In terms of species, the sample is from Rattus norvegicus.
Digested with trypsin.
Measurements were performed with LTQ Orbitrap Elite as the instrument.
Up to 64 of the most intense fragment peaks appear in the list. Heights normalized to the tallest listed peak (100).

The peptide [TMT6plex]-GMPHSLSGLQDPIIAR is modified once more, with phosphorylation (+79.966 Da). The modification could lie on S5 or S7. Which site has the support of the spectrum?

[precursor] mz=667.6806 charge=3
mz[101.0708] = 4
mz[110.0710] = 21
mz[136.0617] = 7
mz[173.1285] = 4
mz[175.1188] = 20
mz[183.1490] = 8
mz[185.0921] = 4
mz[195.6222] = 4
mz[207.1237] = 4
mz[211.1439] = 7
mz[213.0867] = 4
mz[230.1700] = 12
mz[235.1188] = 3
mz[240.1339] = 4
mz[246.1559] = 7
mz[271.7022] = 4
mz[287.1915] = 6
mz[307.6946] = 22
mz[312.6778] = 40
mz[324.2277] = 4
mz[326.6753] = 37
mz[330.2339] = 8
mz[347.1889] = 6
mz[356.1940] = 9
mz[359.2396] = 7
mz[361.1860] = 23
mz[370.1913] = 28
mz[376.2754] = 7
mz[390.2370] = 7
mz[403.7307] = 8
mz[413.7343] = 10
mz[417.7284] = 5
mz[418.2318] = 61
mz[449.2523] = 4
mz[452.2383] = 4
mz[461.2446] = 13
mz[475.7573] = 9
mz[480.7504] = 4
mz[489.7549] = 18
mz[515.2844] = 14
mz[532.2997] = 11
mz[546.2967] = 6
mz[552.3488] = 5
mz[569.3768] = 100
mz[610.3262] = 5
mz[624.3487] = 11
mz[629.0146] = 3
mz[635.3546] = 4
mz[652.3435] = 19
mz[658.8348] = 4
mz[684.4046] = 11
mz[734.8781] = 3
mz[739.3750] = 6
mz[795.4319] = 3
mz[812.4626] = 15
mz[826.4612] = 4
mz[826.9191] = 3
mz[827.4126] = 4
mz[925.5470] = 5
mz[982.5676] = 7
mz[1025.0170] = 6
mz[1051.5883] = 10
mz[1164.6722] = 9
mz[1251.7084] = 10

The observation of b5²⁺ at 370.1913 and b5 at 739.3750 is consistent with S7 and inconsistent with S5. The modified site is S7, giving [TMT6plex]-GMPHSLS[Phospho]GLQDPIIAR.

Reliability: 0.98
Fragment matches:
101.0708 → immonium Q
110.0710 → immonium H
175.1188 → y1
183.1490 → internal-PI-CO
185.0921 → internal-DP-CO
207.1237 → internal-PH-CO
211.1439 → internal-PI
213.0867 → internal-DP
230.1700 → intact tag
235.1188 → internal-PH
246.1559 → y2
287.1915 → b1
324.2277 → internal-PII
326.6753 → b4²⁺
359.2396 → y3
361.1860 → b5-H2O²⁺
370.1913 → b5²⁺
390.2370 → a2
417.7284 → b6-H2O²⁺
418.2318 → b2
461.2446 → b7-H3PO4²⁺
489.7549 → b8-H3PO4²⁺
515.2844 → b3
546.2967 → b9-H3PO4²⁺
552.3488 → y5-NH3
569.3768 → y5
610.3262 → b10-H3PO4²⁺
624.3487 → a4
652.3435 → b4
684.4046 → y6
739.3750 → b5
795.4319 → y7-NH3
812.4626 → y7
925.5470 → y8
982.5676 → y9
1051.5883 → y10-H3PO4
1164.6722 → y11-H3PO4
1251.7084 → y12-H3PO4